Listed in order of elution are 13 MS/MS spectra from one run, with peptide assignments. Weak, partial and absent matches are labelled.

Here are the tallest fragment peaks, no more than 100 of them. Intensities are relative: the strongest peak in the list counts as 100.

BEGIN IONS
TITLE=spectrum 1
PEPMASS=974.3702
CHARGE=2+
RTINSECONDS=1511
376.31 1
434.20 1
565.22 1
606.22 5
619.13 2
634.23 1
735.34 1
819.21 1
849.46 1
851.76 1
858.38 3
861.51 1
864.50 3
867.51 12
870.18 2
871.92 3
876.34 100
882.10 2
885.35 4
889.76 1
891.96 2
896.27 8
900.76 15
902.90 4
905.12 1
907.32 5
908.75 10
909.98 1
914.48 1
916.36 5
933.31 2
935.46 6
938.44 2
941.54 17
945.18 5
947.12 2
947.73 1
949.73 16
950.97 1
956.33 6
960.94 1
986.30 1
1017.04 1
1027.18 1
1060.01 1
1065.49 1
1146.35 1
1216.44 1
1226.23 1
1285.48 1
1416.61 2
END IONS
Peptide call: [TMT6plex]-NFDEES[Phospho]NAS[Phospho]MSTAR, probability 90%
Organism: Homo sapiens
Marked peaks: 606.22: b3, 864.50: b5, 986.30: y9-H3PO4, 1285.48: b9-H3PO4, 1416.61: b10-H3PO4

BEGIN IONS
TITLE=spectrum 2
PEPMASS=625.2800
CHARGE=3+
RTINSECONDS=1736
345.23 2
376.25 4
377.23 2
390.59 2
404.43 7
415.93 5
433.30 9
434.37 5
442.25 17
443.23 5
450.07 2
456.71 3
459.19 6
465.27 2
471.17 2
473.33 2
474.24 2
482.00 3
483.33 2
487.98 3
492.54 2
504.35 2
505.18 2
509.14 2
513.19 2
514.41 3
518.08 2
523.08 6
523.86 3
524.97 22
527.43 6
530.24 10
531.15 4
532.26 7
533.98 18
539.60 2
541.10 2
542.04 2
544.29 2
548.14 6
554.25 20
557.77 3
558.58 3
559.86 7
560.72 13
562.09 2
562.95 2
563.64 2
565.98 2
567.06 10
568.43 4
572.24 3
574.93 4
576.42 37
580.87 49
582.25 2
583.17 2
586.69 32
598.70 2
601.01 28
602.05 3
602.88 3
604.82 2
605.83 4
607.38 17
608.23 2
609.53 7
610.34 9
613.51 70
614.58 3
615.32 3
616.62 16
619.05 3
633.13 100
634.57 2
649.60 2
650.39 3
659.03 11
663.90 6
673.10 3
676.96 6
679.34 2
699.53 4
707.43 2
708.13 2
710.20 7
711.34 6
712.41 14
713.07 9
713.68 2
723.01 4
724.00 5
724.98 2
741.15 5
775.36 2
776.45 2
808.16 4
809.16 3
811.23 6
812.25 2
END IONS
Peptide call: [TMT6plex]-NDAPT[Phospho]PGTSTT[Phospho]PGLR, probability 80%; else [TMT6plex]-NDAPT[Phospho]PGTST[Phospho]TPGLR, probability 10%; else [TMT6plex]-NDAPT[Phospho]PGTS[Phospho]TTPGLR, probability 5%
Organism: Homo sapiens
Marked peaks for the leading candidate: 442.25: y4, 443.23: y4 13C, 459.19: b2, 530.24: b3, 531.15: b3 13C, 533.98: y10++, 610.34: b4-NH3

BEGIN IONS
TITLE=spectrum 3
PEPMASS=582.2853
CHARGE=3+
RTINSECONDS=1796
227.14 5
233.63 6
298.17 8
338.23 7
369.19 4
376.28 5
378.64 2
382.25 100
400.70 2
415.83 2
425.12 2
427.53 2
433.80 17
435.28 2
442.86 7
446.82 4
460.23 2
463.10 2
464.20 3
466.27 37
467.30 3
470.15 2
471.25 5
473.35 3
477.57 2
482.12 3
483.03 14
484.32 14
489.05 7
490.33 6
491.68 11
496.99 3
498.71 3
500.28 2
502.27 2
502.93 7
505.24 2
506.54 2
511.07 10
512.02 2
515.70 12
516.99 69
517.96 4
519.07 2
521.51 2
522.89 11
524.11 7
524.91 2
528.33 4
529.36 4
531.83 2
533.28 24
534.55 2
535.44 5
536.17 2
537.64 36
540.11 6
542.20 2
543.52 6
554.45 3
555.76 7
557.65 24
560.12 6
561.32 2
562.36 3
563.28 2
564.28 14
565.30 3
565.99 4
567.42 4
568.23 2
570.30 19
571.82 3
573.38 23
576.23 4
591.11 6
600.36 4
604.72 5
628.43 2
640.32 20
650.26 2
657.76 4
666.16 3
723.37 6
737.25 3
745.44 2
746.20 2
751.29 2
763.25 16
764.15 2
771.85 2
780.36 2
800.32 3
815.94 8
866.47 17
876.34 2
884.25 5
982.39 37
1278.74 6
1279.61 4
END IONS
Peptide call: [TMT6plex]-LQSS[Phospho]QEPEAPPPR, probability 50%; else [TMT6plex]-LQS[Phospho]SQEPEAPPPR, probability 50%
Organism: Homo sapiens
Marked peaks for the leading candidate: 369.19: y3, 382.25: y7++, 442.86: b6-H3PO4++, 446.82: y8++, 466.27: y4, 467.30: y4 13C, 471.25: b2, 483.03: b6-H2O++, 491.68: b6++ or b7-H3PO4++, 511.07: y9++, 537.64: y5, 555.76: b8-H3PO4++, 640.32: b9++ or b10-H3PO4++, 763.25: y7, 764.15: y7 13C, 982.39: b6

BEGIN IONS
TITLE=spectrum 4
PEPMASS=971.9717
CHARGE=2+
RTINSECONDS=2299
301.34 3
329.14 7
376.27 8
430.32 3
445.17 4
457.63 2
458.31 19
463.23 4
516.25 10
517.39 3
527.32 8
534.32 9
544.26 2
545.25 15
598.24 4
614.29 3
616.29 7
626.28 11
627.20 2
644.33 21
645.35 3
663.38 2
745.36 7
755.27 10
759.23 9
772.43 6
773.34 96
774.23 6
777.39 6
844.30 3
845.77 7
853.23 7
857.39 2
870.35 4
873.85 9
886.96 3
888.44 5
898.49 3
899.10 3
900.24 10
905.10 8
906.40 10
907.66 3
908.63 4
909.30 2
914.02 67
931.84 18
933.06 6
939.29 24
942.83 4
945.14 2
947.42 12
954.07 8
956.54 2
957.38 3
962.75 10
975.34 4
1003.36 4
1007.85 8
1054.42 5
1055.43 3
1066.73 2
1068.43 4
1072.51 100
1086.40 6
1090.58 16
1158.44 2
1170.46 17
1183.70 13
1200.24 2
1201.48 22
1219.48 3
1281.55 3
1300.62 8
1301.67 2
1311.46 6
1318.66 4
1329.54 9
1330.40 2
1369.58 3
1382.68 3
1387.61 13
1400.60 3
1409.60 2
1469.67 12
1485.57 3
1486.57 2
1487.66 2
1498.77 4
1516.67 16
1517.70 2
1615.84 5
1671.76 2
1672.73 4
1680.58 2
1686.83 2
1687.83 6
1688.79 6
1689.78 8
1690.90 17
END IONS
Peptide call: [TMT6plex]-VESVEPS[Phospho]ENEASK[TMT6plex], probability 60%; else [TMT6plex]-VESVEPSENEAS[Phospho]K[TMT6plex], probability 40%
Organism: Homo sapiens
Marked peaks for the leading candidate: 301.34: a1, 329.14: b1, 376.27: y1, 430.32: a2, 458.31: b2, 463.23: y2, 516.25: y3-H2O, 527.32: b3-H2O, 534.32: y3, 545.25: b3, 616.29: a4, 626.28: b4-H2O, 627.20: b4-H2O 13C, 644.33: b4, 663.38: y4, 745.36: a5, 755.27: b5-H2O, 773.34: b5, 774.23: b5 13C, 777.39: y5, 870.35: b6, 888.44: y6-H2O, 906.40: y6, 962.75: parent-H2O++, 975.34: y7-H3PO4, 1068.43: b8-H3PO4, 1072.51: y8-H3PO4, 1170.46: y8, 1201.48: y9-H3PO4, 1281.55: y9-H2O, 1300.62: y10-H3PO4, 1301.67: y10-H3PO4 13C, 1311.46: b10-H3PO4, 1382.68: b11-H3PO4, 1387.61: y11-H3PO4, 1409.60: b10, 1469.67: b12-H3PO4, 1485.57: y11, 1486.57: y11 13C, 1516.67: y12-H3PO4, 1517.70: y12-H3PO4 13C

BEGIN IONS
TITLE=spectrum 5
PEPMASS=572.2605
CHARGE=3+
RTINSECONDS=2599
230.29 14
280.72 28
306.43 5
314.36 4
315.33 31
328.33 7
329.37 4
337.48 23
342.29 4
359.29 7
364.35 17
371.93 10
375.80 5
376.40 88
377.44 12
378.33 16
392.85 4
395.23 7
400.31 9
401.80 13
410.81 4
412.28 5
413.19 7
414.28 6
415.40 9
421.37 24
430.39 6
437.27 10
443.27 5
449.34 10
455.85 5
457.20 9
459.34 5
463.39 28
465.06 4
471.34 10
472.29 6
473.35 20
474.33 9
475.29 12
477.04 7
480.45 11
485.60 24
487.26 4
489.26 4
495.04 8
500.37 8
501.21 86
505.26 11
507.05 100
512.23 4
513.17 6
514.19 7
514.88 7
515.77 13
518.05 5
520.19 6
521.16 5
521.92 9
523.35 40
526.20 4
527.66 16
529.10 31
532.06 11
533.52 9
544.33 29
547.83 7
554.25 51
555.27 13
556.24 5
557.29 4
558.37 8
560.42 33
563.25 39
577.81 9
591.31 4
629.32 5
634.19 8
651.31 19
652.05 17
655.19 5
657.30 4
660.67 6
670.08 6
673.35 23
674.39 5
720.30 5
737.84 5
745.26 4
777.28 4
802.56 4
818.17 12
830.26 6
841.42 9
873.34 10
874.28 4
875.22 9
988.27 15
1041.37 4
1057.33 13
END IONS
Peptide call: [TMT6plex]-YS[Phospho]EEGLS[Phospho]PSK[TMT6plex], probability 98%
Organism: Homo sapiens
Marked peaks: 280.72: y3++ or b2++, 315.33: y4-H3PO4++, 364.35: y4++, 371.93: y5-H3PO4++, 376.40: y1, 377.44: y1 13C, 400.31: y6-H3PO4++, 449.34: y6++, 463.39: y2, 495.04: b6++, 529.10: b7-H3PO4++ or y8-H3PO4++, 560.42: y3, 577.81: b8-H3PO4++, 591.31: b3-H3PO4, 629.32: y4-H3PO4, 875.22: b5

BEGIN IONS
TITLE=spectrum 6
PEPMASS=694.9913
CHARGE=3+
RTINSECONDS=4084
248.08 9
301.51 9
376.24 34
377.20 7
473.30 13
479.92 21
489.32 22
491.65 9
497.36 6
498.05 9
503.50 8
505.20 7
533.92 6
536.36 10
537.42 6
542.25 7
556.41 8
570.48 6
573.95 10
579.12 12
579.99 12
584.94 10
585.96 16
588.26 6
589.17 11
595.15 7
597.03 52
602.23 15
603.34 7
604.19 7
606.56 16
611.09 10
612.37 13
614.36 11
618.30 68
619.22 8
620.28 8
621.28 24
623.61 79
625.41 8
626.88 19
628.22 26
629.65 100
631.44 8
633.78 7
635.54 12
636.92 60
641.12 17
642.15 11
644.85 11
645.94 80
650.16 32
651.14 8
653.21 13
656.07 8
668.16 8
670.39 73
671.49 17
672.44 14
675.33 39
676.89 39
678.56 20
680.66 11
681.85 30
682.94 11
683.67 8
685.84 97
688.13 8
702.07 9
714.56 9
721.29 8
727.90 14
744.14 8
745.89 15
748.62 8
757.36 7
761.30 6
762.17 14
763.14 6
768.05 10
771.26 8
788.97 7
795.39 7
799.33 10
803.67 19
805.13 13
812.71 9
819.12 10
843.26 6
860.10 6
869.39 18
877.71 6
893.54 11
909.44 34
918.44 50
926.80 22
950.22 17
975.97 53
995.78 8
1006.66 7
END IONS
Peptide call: [TMT6plex]-ETEIS[Phospho]LK[TMT6plex]DS[Phospho]TLDN, probability 30%; else [TMT6plex]-ET[Phospho]EISLK[TMT6plex]DS[Phospho]TLDN, probability 25%; else [TMT6plex]-ETEIS[Phospho]LK[TMT6plex]DST[Phospho]LDN, probability 25%; else [TMT6plex]-ET[Phospho]EISLK[TMT6plex]DST[Phospho]LDN, probability 15%
Organism: Homo sapiens
Marked peaks for the leading candidate: 248.08: y2, 491.65: b6++, 589.17: b3, 670.39: b7++, 727.90: b8++, 744.14: y6, 771.26: b5-H3PO4, 869.39: b5, 909.44: b11-H2O++, 918.44: b11++, 975.97: b12++

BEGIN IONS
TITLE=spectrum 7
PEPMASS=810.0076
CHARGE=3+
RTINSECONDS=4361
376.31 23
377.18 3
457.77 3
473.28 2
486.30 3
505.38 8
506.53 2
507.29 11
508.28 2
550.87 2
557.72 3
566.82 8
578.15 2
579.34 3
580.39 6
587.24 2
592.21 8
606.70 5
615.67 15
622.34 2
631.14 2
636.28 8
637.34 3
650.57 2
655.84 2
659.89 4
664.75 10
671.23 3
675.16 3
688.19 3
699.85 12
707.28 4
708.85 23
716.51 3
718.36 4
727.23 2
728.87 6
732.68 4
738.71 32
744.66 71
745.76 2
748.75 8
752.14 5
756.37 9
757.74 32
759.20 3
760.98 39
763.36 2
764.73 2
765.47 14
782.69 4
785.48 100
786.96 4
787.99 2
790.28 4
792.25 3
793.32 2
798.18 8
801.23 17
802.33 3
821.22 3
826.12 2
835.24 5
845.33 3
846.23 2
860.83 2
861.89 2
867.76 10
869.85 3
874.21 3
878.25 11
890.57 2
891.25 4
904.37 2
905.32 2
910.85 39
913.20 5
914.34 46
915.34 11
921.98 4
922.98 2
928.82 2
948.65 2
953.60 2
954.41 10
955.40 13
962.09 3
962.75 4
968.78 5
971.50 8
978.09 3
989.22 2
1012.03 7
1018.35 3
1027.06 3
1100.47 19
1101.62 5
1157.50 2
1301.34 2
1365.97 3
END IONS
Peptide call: [TMT6plex]-EVDDILGEGS[Phospho]DDS[Phospho]DSEK[TMT6plex], probability 95%
Organism: Homo sapiens
Marked peaks: 376.31: y1, 377.18: y1 13C, 505.38: y2, 506.53: y2 13C, 592.21: y3, 615.67: y9-H3PO4++, 636.28: y8++, 664.75: y9++, 688.19: b4, 707.28: y4, 708.85: y11-H3PO4++, 748.75: y11-H2O++, 757.74: y11++, 765.47: y12-H3PO4++, 801.23: b5, 802.33: b5 13C, 869.85: b14-H3PO4++, 874.21: y5, 891.25: y6-H3PO4, 914.34: b6, 915.34: b6 13C, 971.50: b7, 989.22: y6, 1100.47: b8, 1101.62: b8 13C, 1157.50: b9

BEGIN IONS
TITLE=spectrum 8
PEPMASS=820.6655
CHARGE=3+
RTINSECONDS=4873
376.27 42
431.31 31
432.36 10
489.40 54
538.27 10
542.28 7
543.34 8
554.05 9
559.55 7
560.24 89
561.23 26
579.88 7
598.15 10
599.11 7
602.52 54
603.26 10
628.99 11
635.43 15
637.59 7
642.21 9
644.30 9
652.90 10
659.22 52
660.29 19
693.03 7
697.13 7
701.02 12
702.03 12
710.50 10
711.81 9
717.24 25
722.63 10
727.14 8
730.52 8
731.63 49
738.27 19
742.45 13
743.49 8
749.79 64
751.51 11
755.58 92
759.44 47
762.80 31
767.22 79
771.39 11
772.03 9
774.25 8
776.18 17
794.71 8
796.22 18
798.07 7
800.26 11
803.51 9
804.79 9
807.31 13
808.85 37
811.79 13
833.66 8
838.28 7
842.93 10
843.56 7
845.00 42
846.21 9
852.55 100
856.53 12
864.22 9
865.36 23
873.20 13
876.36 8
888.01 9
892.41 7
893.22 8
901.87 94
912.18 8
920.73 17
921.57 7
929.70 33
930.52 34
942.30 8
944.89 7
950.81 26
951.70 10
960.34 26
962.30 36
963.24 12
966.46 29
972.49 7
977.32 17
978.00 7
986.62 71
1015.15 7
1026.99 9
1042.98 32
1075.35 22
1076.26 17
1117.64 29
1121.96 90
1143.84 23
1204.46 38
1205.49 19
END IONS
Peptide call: [TMT6plex]-ASMS[Phospho]EFLES[Phospho]EDGEVEQQR, probability 55%; else [TMT6plex]-AS[Phospho]MSEFLES[Phospho]EDGEVEQQR, probability 45%
Organism: Homo sapiens
Marked peaks for the leading candidate: 431.31: y3, 432.36: y3 13C, 542.28: y4-H2O, 560.24: y4, 561.23: y4 13C, 579.88: y10-H3PO4++, 628.99: y10++, 642.21: y5-NH3, 659.22: y5, 660.29: y5 13C, 717.24: b5-H3PO4, 749.79: y12++, 759.44: b11-H3PO4++, 774.25: y13-H3PO4++, 852.55: b13-H3PO4++, 888.01: y14++, 892.41: b13-H2O++, 950.81: b14++, 960.34: y8, 962.30: b6, 963.24: b6 13C, 966.46: b15-H3PO4++, 1075.35: b7, 1076.26: b7 13C, 1143.84: b17++, 1204.46: b8, 1205.49: b8 13C

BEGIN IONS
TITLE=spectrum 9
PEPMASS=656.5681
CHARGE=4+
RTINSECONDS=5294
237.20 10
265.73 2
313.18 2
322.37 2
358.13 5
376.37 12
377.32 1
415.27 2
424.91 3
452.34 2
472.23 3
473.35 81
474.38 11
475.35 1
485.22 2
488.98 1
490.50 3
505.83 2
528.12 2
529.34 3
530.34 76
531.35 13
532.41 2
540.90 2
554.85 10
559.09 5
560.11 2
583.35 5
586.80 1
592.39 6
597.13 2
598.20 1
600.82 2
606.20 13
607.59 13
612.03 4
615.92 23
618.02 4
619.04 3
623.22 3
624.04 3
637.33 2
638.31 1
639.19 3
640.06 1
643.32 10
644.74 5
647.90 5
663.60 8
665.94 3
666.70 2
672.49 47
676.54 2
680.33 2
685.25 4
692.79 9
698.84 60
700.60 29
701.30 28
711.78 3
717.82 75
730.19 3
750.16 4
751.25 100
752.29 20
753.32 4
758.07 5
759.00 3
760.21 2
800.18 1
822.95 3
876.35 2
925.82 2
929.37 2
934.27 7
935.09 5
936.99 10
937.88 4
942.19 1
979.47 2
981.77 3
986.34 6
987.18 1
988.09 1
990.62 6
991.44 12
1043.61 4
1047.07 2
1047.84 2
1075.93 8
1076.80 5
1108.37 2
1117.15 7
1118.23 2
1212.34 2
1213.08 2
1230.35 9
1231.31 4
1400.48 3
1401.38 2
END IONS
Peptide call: [TMT6plex]-VSS[Phospho]PAPMEGGEEEEELLGPK[TMT6plex], probability 70%; else [TMT6plex]-VS[Phospho]SPAPMEGGEEEEELLGPK[TMT6plex], probability 30%
Organism: Homo sapiens
Marked peaks for the leading candidate: 237.20: y2++, 265.73: y3++, 376.37: y1, 377.32: y1 13C, 473.35: y2, 474.38: y2 13C, 485.22: b3-H3PO4, 530.34: y3, 531.35: y3 13C, 554.85: b8++, 583.35: b3, 643.32: y4, 680.33: b4, 692.79: y10-H2O++ or y10-NH3++, 701.30: y10++, 751.25: b5, 752.29: b5 13C, 822.95: y13++, 936.99: y15++

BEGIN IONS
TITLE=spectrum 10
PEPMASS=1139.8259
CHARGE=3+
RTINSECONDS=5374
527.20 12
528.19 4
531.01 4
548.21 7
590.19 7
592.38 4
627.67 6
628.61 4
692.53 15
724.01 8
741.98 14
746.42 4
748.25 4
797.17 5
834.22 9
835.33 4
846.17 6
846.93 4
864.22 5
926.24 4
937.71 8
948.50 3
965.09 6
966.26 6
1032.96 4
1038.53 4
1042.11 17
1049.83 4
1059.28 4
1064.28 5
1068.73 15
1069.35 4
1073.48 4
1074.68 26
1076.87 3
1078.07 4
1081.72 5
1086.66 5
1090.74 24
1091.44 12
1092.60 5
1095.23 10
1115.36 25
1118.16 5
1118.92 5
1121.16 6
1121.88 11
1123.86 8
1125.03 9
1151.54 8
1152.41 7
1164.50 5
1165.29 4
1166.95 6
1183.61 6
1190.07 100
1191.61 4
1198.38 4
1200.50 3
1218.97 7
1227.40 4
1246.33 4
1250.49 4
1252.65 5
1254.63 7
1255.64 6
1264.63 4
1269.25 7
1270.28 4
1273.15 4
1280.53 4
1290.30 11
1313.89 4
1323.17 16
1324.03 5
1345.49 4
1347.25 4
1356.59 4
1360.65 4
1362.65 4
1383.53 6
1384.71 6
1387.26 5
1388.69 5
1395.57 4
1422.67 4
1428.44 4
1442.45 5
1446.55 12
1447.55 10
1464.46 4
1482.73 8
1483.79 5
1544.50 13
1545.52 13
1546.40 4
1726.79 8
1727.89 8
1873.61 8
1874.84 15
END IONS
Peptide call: [TMT6plex]-VVVPATEEEAEVDEFPT[Phospho]DGEMSAQEEDR, probability 95%
Organism: Homo sapiens
Marked peaks: 527.20: b3, 528.19: b3 13C, 548.21: y4, 692.53: b11++, 741.98: b12++, 834.22: y7, 835.33: y7 13C, 937.71: b15++, 1125.03: b18-H2O++, 1151.54: y10, 1152.41: y10 13C, 1183.61: b9, 1254.63: b10, 1255.64: b10 13C, 1383.53: b11, 1384.71: b11 13C, 1482.73: b12, 1483.79: b12 13C, 1544.50: y13, 1545.52: y13 13C, 1726.79: b14, 1727.89: b14 13C

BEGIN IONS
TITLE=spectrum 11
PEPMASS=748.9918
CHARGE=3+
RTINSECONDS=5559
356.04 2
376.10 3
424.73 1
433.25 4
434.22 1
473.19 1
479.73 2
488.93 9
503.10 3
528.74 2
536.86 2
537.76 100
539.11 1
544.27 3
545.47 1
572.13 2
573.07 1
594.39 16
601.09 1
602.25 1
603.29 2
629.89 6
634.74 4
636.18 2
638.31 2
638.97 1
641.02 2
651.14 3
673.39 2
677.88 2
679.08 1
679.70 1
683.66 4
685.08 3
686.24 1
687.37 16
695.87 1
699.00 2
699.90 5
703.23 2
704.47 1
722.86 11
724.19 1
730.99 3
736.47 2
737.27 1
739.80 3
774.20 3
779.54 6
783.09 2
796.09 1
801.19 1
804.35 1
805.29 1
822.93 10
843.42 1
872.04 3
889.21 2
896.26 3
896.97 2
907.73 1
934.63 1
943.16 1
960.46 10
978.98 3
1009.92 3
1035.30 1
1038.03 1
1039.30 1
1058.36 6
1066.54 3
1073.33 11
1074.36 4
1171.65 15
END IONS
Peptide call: [Acetyl]-S[Phospho]DEFSLADALPEHS[Phospho]PAK[TMT6plex], probability 98%
Organism: Homo sapiens
Marked peaks: 376.10: y1, 488.93: y7-H3PO4++ or y6++, 503.10: b4-H3PO4, 544.27: y3, 545.47: y3 13C, 594.39: y8++, 629.89: y9++, 634.74: b11++, 687.37: y10++, 722.86: y11++, 774.20: b7-H3PO4, 779.54: y12++, 783.09: b6-H2O, 822.93: y13++, 872.04: b7, 889.21: b8-H3PO4, 896.26: y14++, 1058.36: b9, 1073.33: b10-H3PO4

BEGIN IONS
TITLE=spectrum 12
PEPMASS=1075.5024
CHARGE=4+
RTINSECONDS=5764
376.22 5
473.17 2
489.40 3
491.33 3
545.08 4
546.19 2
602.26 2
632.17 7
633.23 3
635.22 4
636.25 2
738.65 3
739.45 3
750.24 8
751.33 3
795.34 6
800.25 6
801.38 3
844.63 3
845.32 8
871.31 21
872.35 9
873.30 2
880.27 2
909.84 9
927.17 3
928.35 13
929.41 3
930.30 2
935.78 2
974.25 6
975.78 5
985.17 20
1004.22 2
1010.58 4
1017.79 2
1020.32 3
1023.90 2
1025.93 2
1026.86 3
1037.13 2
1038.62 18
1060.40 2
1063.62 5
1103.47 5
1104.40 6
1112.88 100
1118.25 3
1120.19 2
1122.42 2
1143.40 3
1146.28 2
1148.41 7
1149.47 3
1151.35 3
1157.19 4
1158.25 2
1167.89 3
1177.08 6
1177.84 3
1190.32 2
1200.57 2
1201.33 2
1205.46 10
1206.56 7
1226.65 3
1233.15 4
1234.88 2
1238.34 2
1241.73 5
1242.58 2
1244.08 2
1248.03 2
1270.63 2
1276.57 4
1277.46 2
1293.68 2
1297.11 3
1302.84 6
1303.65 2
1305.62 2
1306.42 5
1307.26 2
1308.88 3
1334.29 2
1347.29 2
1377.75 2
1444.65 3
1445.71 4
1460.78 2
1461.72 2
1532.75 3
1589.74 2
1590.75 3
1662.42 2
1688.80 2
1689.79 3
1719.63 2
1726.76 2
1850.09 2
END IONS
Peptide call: [TMT6plex]-EGESPAAGPPPQELVEEEPSAPPTLLEEET[Phospho]EDGSDK[TMT6plex], probability 75%; else [TMT6plex]-EGESPAAGPPPQELVEEEPSAPPT[Phospho]LLEEETEDGSDK[TMT6plex], probability 10%; else [TMT6plex]-EGESPAAGPPPQELVEEEPS[Phospho]APPTLLEEETEDGSDK[TMT6plex], probability 5%
Organism: Homo sapiens
Marked peaks for the leading candidate: 376.22: y1, 491.33: y2, 545.08: b3, 632.17: b4, 633.23: b4 13C, 635.22: y4, 636.25: y4 13C, 750.24: y5, 751.33: y5 13C, 800.25: b6, 801.38: b6 13C, 871.31: b7, 872.35: b7 13C, 909.84: b16++, 928.35: b8, 929.41: b8 13C, 985.17: y15++, 1020.32: y16++, 1038.62: b18++, 1104.40: b10-H2O, 1112.88: y18++, 1122.42: b10, 1177.08: y19++, 1205.46: b22-H2O++, 1688.80: b15, 1689.79: b15 13C

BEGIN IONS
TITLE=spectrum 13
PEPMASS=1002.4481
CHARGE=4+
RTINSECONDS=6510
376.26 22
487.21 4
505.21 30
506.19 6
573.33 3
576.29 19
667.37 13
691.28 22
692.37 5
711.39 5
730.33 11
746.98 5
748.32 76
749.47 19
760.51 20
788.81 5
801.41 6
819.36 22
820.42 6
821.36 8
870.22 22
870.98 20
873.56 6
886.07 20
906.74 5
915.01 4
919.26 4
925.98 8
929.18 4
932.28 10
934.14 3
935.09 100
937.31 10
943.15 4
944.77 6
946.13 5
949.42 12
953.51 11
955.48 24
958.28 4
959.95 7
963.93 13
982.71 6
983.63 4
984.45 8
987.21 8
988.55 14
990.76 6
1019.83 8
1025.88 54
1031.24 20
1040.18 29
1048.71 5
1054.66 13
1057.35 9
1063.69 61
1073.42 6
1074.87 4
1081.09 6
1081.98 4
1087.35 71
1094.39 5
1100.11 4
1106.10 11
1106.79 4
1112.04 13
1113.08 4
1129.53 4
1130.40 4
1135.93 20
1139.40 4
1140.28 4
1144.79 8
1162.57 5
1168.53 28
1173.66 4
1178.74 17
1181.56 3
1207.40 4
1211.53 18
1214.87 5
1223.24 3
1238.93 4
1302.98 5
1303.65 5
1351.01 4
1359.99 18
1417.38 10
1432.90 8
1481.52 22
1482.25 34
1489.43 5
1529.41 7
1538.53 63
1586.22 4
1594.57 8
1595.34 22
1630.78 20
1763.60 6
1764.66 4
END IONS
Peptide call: [TMT6plex]-LDDAHSLGS[Phospho]GAGEGYEPIS[Phospho]DDELDEILAGDAEK[TMT6plex], probability 50%; else [TMT6plex]-LDDAHS[Phospho]LGSGAGEGYEPIS[Phospho]DDELDEILAGDAEK[TMT6plex], probability 50%
Organism: Homo sapiens
Marked peaks for the leading candidate: 376.26: y1, 487.21: y2-H2O, 505.21: y2, 506.19: y2 13C, 573.33: b3, 576.29: y3, 667.37: b11++, 691.28: y4, 692.37: y4 13C, 711.39: b13-H3PO4++, 730.33: y5-H2O, 748.32: y5, 749.47: y5 13C, 760.51: b13++, 788.81: b14++, 801.41: y6-H2O, 819.36: y6, 820.42: y6 13C, 821.36: b15-H3PO4++, 870.22: b15++, 886.07: b16-H3PO4++, 925.98: b16-H2O++, 935.09: b16++, 990.76: b18-H3PO4++, 1040.18: b18++, 1074.87: b19-H3PO4++, 1302.98: b22++, 1359.99: b23++, 1417.38: b24++, 1481.52: b25++, 1538.53: b26++, 1594.57: b27++

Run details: Sample source (organism): Homo sapiens. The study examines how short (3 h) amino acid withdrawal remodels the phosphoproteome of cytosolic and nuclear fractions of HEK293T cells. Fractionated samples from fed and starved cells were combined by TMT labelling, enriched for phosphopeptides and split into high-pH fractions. Experimental condition: strain: HEK293T; material: cells; extract: phosphopeptide enrichment (Fe-NTA); fraction: 2. Digested with trypsin. Fragmentation by CID; spectra measured on Orbitrap Fusion Lumos. Fragment m/z values are accurate only to about 0.5.